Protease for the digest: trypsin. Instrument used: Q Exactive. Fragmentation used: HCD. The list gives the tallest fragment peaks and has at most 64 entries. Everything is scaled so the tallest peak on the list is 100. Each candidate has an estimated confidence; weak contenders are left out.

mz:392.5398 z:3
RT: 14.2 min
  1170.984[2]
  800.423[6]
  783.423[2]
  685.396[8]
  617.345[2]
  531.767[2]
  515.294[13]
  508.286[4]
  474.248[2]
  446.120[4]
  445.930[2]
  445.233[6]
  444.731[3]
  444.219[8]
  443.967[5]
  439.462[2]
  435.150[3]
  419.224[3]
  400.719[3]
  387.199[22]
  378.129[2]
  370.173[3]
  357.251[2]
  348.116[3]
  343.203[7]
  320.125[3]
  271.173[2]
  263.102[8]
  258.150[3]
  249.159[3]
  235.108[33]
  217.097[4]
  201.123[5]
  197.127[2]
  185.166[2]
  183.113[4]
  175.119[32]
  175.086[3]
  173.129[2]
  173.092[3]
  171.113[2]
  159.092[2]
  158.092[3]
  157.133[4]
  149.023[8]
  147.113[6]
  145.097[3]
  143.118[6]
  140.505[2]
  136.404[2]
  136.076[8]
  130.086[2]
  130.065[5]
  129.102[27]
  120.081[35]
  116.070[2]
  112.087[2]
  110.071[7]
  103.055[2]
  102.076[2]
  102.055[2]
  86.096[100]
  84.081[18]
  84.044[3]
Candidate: IDFDGIKPDR [near certain, 99%]
PTMs: none
Chemical formula: C52H82N14O17
Calculated mass: 1174.5982 Da
Precursor mass error: -0.6 ppm
Intensity explained: 67%
Observed mass: 1174.598 Da
Order not fixed by the main ion series: G5-I6, P8-D9
Peaks accounted for:
mz,ion
84.081,imm K-NH3
86.096,imm L/I
112.087,imm R-NH3
120.081,imm F
143.118,int. GI-CO
158.092,y1-NH3
171.113,int. GI
175.119,y1
201.123,a2
235.108,int. DF-CO
258.150,y4++
263.102,int. DF
320.125,int. FDG
343.203,y6++
370.173,y3-NH3
378.129,int. DFD
387.199,y3
400.719,y7++
435.150,int. DFDG
474.248,y8++
515.294,y4
531.767,y9++
685.396,y6
800.423,y7